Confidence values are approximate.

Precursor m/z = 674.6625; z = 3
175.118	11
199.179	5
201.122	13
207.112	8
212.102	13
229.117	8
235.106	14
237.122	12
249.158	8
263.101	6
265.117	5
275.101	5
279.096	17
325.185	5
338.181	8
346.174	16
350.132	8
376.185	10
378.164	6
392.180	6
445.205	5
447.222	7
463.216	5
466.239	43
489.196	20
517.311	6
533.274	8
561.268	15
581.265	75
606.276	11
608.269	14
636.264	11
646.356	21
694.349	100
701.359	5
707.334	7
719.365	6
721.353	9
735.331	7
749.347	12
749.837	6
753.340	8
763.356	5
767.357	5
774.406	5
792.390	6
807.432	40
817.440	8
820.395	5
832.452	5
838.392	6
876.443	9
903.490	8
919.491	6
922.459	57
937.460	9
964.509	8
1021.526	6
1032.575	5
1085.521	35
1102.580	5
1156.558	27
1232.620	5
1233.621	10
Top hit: [Formyl]-VTYVDFLAYDILDQYR (prob. 0.30); or VT[Formyl]YVDFLAYDILDQYR (prob. 0.25); or something unlisted (prob. 0.45)
These differ only in where the modification sits.
Observed mass: 2020.966 Da
Assigned peaks for the leading candidate: 175.118 [y1], 201.122 [a2], 207.112 [int. AY-28], 229.117 [b2], 235.106 [int. AY], 237.122 [int. TY-28], 263.101 [int. DF], 265.117 [int. TY], 279.096 [int. YD], 338.181 [y2], 350.132 [int. AYD], 376.185 [int. DFL], 378.164 [int. YVD], 392.180 [b3], 447.222 [int. DFLA], 463.216 [int. LAYD], 466.239 [y3], 581.265 [y4], 606.276 [b5], 694.349 [y5], 735.331 [b6-18], 753.340 [b6], 807.432 [y6], 922.459 [y7], 937.460 [b8], 1085.521 [y8], 1156.558 [y9]

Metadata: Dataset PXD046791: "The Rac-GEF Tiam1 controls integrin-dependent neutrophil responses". The sample comes from Mus musculus. Conditions of this sample: material: neutrophils; treatment: fMLP; bait GST-Rac1-G15A; extract: GST-Rac1-G15A pull-down, high-pH reversed-phase fractions. enzyme=trypsin. Instrument and fragmentation method: Orbitrap Fusion Lumos, HCD.